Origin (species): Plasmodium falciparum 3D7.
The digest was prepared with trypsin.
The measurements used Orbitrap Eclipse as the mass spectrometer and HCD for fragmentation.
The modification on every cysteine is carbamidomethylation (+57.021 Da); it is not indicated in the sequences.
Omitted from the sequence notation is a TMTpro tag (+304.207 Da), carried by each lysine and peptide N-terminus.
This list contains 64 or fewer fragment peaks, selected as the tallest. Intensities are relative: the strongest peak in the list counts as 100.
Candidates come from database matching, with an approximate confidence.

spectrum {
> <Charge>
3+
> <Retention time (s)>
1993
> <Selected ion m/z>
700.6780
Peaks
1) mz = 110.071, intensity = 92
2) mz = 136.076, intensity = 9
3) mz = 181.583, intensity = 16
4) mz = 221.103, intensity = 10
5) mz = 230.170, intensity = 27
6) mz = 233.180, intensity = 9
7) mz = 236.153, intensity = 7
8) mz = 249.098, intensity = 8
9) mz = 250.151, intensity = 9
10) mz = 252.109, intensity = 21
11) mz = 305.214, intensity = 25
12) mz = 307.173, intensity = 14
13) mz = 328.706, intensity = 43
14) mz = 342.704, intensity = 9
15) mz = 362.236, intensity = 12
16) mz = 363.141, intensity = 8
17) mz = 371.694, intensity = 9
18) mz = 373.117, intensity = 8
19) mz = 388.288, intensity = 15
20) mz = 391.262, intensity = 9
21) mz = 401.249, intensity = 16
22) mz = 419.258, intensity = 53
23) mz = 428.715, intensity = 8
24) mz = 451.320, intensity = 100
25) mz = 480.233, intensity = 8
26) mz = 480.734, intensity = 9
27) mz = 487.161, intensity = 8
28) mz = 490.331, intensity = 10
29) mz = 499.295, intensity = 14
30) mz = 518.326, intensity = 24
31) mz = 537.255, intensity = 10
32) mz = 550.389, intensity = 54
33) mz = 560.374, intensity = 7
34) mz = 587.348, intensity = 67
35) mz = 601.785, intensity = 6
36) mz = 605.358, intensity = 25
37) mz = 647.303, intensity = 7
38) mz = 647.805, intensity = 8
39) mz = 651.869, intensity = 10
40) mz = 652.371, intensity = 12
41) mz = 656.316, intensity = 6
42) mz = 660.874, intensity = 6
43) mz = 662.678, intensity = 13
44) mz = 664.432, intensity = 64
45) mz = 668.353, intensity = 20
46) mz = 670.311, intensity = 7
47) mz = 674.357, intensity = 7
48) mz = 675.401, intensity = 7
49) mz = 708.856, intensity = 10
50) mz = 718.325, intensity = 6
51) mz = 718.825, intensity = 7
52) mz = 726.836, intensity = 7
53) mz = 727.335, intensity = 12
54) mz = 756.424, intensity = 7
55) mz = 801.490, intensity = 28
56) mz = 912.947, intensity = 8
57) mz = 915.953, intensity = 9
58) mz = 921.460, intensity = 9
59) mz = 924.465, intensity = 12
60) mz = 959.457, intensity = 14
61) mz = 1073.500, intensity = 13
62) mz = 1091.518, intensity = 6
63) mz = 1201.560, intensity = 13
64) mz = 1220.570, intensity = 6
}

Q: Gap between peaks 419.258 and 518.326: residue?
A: A gap of 99.068 fits valine (V), residue mass 99.068.

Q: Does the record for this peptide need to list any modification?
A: Yes, the peptide has phosphorylation on S3.

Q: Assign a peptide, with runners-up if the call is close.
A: NVS[+79.9663]PCDNQHNVK (0.99)

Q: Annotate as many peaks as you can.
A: imm H 110.071 | int. HN 252.109 | cleaved tag 305.214 | int. PCD 373.117 | a1 391.262 | y4^2+ 401.249 | b1 419.258 | y1 451.320 | int. PCDN 487.161 | a2 490.331 | b2 518.326 | y2 550.389 | b3-H3PO4 587.348 | y3 664.432 | b10-H3PO4^2+ 726.836 | b10-H3PO4^2+ M+1 727.335 | y4 801.490 | b6-H3PO4 959.457 | b7-H3PO4 1073.500 | b8-H3PO4 1201.560

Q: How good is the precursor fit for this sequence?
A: The computed m/z is 700.6778; the error is therefore +0.3 ppm.

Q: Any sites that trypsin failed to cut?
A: No missed sites.

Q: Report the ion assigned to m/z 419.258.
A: m/z 419.258 is assigned as b1, that is, the first residue (N), charge 1+.